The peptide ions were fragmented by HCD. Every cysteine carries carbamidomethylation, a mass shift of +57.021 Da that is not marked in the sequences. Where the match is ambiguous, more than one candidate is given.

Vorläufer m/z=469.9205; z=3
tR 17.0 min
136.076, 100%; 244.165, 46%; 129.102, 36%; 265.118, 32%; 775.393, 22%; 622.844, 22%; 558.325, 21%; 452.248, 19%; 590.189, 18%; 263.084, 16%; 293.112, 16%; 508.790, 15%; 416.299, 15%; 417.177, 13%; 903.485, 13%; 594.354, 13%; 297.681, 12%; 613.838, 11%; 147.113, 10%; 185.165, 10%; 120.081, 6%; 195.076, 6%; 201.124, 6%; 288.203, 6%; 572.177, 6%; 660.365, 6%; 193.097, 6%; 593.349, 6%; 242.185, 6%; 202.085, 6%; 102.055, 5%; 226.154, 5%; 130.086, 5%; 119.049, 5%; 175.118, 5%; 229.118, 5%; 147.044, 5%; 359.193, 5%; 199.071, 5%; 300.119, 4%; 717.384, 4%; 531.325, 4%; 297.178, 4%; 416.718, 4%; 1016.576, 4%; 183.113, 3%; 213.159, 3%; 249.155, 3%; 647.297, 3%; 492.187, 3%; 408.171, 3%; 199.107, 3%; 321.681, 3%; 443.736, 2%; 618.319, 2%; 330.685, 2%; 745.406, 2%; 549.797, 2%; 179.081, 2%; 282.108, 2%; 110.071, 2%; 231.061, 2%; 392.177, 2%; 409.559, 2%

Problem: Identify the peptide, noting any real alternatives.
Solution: YEVLKDEDLRK
Chance of being right: 99%
Competing matches: nothing close

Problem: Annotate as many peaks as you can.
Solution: 147.113: y1+, 416.299: y3+, 531.325: y4+, 660.365: y5+, 330.685: y5++, 775.393: y6+, 903.485: y7+, 452.248: y7++, 1016.576: y8+, 508.790: y8++, 558.325: y9++, 622.844: y10++, 293.112: b2+, 392.177: b3+, 129.102: y1-H2O+, 130.086: y1-NH3+, 321.681: y5-H2O++, 443.736: y7-NH3++, 613.838: y10-H2O++, 265.118: a2+, 185.165: internal-VL-CO, 201.124: internal-EV-CO, 213.159: internal-VL, 229.118: internal-EV, 242.185: internal-LK, 102.055: Imm-E, 136.076: Imm-Y

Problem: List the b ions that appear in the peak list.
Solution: b2 and b3.

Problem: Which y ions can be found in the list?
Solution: y1, y3, y4, y5, y6, y7, y8, y9 and y10.